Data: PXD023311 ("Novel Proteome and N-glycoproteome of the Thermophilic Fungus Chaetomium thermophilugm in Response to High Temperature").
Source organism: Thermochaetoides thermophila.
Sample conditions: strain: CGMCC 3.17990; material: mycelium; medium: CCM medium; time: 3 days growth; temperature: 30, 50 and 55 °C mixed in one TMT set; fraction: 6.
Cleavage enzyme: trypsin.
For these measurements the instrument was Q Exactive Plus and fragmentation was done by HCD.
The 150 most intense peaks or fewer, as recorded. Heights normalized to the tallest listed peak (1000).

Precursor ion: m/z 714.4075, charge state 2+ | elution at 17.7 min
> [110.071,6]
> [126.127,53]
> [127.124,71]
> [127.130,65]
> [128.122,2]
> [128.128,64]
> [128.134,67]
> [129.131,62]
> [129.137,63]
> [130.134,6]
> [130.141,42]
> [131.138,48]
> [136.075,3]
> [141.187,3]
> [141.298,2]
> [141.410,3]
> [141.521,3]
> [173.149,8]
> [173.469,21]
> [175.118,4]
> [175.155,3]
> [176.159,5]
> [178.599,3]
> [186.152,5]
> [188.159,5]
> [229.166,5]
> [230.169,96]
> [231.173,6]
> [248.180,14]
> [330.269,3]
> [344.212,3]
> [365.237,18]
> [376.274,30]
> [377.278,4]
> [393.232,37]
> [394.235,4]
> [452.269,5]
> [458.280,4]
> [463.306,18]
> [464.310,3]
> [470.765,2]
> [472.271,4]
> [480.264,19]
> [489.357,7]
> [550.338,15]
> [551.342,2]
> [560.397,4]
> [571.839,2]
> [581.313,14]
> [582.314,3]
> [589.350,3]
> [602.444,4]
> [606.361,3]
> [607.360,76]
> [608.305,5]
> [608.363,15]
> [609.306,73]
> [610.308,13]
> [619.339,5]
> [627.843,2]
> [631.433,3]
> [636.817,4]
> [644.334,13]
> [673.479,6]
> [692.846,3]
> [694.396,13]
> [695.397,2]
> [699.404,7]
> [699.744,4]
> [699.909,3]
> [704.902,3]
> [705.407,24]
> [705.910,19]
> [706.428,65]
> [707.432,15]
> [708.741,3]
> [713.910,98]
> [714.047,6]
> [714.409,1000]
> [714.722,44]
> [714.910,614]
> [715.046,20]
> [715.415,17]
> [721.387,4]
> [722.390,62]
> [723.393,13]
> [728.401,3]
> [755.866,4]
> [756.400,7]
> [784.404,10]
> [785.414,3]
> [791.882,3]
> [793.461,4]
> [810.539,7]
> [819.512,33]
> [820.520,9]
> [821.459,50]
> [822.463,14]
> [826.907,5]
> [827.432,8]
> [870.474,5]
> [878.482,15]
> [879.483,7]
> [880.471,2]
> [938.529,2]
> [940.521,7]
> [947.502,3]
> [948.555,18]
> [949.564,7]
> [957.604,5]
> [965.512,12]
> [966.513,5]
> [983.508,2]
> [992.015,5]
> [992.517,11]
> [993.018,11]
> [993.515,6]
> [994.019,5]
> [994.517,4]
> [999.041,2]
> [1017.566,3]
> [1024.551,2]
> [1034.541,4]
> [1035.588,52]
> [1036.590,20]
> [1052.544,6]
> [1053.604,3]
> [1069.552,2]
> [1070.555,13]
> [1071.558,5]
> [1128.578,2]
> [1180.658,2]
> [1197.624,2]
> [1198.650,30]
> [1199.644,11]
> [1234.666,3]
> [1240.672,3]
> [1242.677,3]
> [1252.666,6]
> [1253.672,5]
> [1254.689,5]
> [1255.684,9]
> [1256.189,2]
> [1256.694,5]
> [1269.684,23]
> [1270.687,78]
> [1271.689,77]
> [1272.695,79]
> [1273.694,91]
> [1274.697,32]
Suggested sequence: [+229.1629]-YSEIVGSSK[+229.1629]
Est. probability: 0.99
Lower-ranked matches: none found
Modifications: a TMT 6/10/11-plex tag on the N-terminus and a TMT 6/10/11-plex tag on K9 | Monoisotopic mass: 1426.8073 Da | Bond coverage: 8 of 8
Labelled peaks: tag reporter (126.13), tag reporter (127.12), tag reporter (127.13), tag reporter (128.12), tag reporter (128.13), tag reporter (128.13), tag reporter (129.13), tag reporter (129.14), tag reporter (130.13), tag reporter (130.14), tag reporter (131.14), immonium Y (136.08), intact tag (230.17), intact tag isotope (231.17), a1 (365.24), y1 (376.27), y1 isotope (377.28), b1 (393.23), b1 isotope (394.24), a2 (452.27), y2 (463.31), y2 isotope (464.31), b2 (480.26), y3 (550.34), y3 isotope (551.34), a3 (581.31), a3 isotope (582.31), y4-H2O (589.35), y4 (607.36), y4 isotope (608.36), b3 (609.31), b3 isotope (610.31), a4 (694.40), a4 isotope (695.40), p-H2O++ (705.41), p-H2O++ isotope (705.91), y5 (706.43), y5 isotope (707.43), p++ (714.41), p++ isotope (714.91), p++ 2nd isotope (715.42), b4 (722.39), b4 isotope (723.39), a5 (793.46), y6 (819.51), y6 isotope (820.52), b5 (821.46), b5 isotope (822.46), b6 (878.48), b6 isotope (879.48), b7-H2O (947.50), y7 (948.56), y7 isotope (949.56), b7 (965.51), b7 isotope (966.51), a8 (1024.55), b8-H2O (1034.54), y8 (1035.59), y8 isotope (1036.59), b8 (1052.54)